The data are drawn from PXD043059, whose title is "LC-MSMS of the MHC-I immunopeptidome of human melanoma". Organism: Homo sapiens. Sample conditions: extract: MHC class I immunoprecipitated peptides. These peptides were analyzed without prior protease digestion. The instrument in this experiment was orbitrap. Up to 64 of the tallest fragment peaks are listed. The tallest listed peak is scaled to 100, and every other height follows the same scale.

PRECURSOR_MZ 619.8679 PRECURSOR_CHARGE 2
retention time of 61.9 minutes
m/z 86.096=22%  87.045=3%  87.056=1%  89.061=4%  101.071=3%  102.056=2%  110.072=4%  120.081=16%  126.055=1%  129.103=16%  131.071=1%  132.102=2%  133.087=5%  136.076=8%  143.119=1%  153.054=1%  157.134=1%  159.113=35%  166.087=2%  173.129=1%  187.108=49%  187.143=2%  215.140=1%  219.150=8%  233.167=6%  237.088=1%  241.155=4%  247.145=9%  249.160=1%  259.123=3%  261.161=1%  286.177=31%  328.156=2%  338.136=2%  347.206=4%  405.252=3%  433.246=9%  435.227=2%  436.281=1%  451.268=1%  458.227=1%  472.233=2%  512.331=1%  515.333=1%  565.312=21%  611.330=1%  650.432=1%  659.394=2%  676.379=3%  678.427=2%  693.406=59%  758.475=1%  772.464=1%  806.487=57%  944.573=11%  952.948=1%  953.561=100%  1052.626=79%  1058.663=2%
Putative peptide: SVVFIKNRLY, probability 99%
Modified residues: none
Formula: C59H95N15O14
Calculated mass: 1237.7183 Da
Precursor error: +2.4 ppm
Explained intensity: 87%
Neutral mass: 1237.721 Da
Order taken from the database: S1-V2, L9-Y10
Marked peaks: 953.561 -> y7; 1052.626 -> y8; 693.406 -> y5; 806.487 -> y6; 187.108 -> b2; 159.113 -> a2; 286.177 -> b3; 86.096 -> immonium L/I; 565.312 -> y4; 120.081 -> immonium F; 944.573 -> b8; 247.145 -> VF internal; 433.246 -> b4; 136.076 -> immonium Y; 219.150 -> VF-28 internal; 233.167 -> FI-28 internal; 347.206 -> y5^2; 676.379 -> y5-17; 405.252 -> a4; 87.056 -> immonium N; 451.268 -> y3; 512.331 -> IKNR internal; 261.161 -> FI internal